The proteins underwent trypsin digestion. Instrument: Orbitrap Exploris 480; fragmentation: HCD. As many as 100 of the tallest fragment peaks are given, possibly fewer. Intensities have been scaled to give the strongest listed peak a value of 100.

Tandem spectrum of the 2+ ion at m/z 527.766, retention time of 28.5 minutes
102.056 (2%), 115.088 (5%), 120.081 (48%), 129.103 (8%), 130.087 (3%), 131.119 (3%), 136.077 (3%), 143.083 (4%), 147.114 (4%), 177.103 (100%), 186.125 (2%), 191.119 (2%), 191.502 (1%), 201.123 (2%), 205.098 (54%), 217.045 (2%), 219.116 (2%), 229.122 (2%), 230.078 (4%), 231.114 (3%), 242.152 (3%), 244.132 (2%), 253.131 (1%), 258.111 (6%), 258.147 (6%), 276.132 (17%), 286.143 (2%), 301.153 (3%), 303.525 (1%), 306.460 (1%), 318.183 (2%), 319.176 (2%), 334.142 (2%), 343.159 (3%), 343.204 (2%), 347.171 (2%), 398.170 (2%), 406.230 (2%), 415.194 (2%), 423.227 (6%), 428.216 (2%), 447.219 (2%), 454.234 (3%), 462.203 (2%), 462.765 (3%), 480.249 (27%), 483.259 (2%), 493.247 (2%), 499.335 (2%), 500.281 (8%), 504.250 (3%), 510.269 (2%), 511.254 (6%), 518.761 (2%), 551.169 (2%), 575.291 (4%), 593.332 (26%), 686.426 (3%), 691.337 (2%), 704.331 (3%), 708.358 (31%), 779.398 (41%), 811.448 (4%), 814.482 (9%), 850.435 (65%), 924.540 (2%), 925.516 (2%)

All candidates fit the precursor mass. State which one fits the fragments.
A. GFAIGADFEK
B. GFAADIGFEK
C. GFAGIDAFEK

Option B. Count of matched b and y ions: 6 for A, 12 for B and 6 for C.

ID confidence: almost certain, 99%
Marked peaks:
a2 177.103
y8 850.435
b2 205.098
immonium F 120.081
y7 779.398
y6 708.358
y4 480.249
y5 593.332
b3 276.132
y1-H2O 129.103
y3 423.227
AAD internal 258.111
y2-H2O 258.147
AA-CO internal 115.088
AA internal 143.083
y1 147.114
b6 575.291
y1-NH3 130.087
DIG internal 286.143
b5 462.203
GFE internal 334.142
FA internal 219.116
FA-CO internal 191.119
IGF internal 318.183
DI-CO internal 201.123
a4 319.176
immonium E 102.056
DI internal 229.122
b4 347.171
y6-NH3 691.337
prec-H2O(2+) 518.761